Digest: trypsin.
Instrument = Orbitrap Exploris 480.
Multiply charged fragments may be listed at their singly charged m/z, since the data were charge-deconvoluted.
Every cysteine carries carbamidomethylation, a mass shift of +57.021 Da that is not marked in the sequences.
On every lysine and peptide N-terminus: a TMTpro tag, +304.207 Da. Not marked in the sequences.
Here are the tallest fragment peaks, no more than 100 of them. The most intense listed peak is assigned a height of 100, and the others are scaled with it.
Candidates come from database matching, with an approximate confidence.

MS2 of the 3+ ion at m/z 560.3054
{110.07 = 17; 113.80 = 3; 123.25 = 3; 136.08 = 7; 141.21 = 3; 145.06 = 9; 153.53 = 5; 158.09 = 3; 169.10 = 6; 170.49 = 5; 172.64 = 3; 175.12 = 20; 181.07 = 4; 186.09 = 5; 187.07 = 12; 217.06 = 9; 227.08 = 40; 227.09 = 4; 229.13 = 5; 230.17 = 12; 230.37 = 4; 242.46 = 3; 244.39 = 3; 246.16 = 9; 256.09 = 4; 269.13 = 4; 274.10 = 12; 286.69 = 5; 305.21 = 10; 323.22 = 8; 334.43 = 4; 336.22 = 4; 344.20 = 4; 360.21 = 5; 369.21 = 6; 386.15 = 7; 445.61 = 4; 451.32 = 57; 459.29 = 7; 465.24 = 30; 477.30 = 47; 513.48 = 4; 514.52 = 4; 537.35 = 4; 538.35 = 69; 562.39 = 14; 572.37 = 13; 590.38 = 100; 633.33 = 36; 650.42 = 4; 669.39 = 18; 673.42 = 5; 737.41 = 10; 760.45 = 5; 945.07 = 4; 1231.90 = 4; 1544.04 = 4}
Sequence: ATLM(+15.99)SGEMSK
Estimated confidence: 99%
Modified residues: oxidation on M4 | Precursor error: +1.0 ppm | Explained intensity: 55% | Backbone bonds with an ion: 6 of 9 | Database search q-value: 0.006 | Neutral mass: 1677.894 Da | Order not shown by the fragments: A1-T2, S5-E7
Labelled peaks:
m/z 590.38: b3
m/z 538.35: y2
m/z 451.32: y1
m/z 477.30: b2
m/z 669.39: y3
m/z 562.39: a3
m/z 572.37: b3-H2O
m/z 274.10: internal SGE
m/z 187.07: internal GE
m/z 305.21: intact tag
m/z 737.41: b4
m/z 145.06: internal SG
m/z 459.29: b2-H2O
m/z 673.42: b4-CH4SO
m/z 760.45: b5-CH4SO
m/z 256.09: internal SGE-H2O